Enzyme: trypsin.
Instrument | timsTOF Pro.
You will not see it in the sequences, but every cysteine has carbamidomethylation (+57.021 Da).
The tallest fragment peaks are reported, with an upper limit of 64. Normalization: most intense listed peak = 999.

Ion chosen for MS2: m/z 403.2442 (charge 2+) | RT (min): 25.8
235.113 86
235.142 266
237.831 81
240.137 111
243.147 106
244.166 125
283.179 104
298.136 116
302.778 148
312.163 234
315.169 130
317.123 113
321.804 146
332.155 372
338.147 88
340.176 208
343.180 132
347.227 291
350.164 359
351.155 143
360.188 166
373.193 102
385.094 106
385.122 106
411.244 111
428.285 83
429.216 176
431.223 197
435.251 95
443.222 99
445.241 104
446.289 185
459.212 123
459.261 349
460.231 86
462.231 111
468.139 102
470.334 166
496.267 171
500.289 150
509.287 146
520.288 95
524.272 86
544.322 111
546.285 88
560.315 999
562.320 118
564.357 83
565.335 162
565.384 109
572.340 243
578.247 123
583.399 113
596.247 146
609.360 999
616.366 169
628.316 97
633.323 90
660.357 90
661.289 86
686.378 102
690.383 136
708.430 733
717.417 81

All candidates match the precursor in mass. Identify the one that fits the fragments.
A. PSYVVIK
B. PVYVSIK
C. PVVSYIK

B, which is PVYVSIK. Matched ions (b and y): 2 for A, 7 for B and 3 for C.

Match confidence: highly likely
Labelled peaks:
347.227 → y3
360.188 → b3
428.285 → y4-H2O
446.289 → y4
459.261 → b4
546.285 → b5
609.360 → y5
708.430 → y6